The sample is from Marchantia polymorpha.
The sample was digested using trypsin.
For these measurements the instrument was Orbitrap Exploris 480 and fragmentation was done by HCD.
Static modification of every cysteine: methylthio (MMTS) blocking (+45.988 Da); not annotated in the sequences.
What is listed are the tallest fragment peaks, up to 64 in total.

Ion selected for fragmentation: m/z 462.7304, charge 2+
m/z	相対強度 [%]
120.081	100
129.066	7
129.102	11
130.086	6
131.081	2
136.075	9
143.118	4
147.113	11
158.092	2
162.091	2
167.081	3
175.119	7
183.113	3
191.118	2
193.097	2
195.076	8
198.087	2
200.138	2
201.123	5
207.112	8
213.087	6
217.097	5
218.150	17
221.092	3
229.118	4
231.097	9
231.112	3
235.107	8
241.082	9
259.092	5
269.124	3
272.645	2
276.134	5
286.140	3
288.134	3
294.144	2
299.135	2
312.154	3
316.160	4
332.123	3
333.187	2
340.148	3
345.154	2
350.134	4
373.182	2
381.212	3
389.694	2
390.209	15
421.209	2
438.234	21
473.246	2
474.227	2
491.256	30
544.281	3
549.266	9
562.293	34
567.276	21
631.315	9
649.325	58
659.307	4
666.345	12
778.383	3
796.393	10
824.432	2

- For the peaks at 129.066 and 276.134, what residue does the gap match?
  The separation is 147.068, consistent with phenylalanine (F) at residue mass 147.068.

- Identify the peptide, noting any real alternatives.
  1. GAFSATGSAR: 99%

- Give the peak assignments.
  - y1 +R, 175.119
- y3 +SA, 333.187
- y4 +G, 390.209
- y5 +T, 491.256
- y6 +A, 562.293
- y7 +S, 649.325
- y8 +F, 796.393
- b2 +GA, 129.066
- b3 +F, 276.134
- y1-NH3, 158.092
- y3-NH3, 316.160
- y4-NH3, 373.182
- y5-H2O, 473.246
- y5-NH3, 474.227
- y6-H2O, 544.281
- y6-H2O²⁺, 272.645
- y7-H2O, 631.315
- y8-H2O, 778.383
- y8-H2O²⁺, 389.694
- b4-H2O, 345.154
- int. FS-CO, 207.112
- int. FS-H2O, 217.097
- int. FS, 235.107
- immonium F, 120.081

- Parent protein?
  ENTH domain-containing protein (Mp_6g02740, A0AAF6BMV9), residues 376 to 385 (shared; other genes: 1).

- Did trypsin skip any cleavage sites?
  Count: 0.